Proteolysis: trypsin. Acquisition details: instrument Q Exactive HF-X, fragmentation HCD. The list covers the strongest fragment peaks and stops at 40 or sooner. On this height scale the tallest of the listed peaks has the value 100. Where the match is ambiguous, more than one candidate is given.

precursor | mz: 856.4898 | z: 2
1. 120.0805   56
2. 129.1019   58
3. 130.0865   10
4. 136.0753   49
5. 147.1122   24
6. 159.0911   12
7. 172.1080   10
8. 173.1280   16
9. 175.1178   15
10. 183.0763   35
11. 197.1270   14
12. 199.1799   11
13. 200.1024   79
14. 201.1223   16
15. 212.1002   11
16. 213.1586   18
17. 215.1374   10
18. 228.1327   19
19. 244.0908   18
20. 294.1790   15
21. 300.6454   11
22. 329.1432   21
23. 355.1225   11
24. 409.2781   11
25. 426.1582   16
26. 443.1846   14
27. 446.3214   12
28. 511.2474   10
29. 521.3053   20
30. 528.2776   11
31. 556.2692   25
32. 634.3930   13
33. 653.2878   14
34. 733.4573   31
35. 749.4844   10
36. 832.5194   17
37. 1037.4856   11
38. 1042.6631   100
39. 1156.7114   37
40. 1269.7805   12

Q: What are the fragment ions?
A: 147.11 (y(1) +K), 294.18 (y(2) +F), 521.31 (y(4) +NL), 634.39 (y(5) +L), 733.46 (y(6) +V), 832.52 (y(7) +V), 1042.66 (y(9) +PL), 1156.71 (y(10) +N), 1269.78 (y(11) +L), 200.10 (b(2) +AQ), 329.14 (b(3) +E), 443.18 (b(4) +N), 556.27 (b(5) +L), 129.10 (y(1)-H2O), 130.09 (y(1)-NH3), 183.08 (b(2)-NH3), 426.16 (b(4)-NH3), 653.29 (b(6)-NH3), 172.11 (a(2)), 528.28 (a(5)), 212.10 (int NP), 213.16 (int LV), 228.13 (int NL), 244.09 (int EN), 409.28 (int PLVV), 120.08 (F immonium)

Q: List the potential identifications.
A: AQENLNPLVVLNLFK
Chance of being right: 99%
Runners-up: none found

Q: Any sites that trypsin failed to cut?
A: Missed cleavages: none.

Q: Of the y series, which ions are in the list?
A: y1, y2, y4, y5, y6, y7, y9, y10 and y11.

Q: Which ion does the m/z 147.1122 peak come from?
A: The ion y(1) accounts for m/z 147.1122: the last residue (K), charge 1+.

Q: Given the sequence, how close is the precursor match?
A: Error -1.1 ppm vs. calculated m/z 856.4907.